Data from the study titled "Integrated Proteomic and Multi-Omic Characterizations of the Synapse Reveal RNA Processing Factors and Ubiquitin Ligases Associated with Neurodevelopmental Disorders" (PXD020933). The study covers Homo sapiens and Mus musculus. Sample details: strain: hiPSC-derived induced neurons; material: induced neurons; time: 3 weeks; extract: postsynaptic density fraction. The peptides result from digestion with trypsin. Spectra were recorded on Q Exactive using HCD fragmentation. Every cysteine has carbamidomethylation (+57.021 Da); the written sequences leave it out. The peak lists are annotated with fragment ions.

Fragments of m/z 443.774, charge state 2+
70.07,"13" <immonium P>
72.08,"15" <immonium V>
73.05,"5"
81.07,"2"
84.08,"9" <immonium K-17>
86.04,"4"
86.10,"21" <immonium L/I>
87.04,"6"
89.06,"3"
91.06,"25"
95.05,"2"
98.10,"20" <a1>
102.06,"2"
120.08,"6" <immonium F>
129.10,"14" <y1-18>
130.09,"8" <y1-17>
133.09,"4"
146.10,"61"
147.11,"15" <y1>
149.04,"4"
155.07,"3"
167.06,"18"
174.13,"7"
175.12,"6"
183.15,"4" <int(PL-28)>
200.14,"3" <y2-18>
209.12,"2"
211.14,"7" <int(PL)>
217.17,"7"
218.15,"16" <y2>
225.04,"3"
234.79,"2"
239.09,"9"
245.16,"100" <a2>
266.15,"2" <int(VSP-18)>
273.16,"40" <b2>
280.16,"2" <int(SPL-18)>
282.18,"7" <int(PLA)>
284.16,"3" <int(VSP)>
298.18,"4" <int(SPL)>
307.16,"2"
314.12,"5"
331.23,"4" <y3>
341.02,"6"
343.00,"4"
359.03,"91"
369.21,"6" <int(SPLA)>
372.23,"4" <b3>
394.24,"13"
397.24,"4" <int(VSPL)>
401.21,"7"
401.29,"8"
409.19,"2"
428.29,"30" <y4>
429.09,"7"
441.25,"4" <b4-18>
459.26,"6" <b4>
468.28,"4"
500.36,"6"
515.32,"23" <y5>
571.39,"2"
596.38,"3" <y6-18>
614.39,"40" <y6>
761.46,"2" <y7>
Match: [+26.0157]-VFVSPLAK - 0.80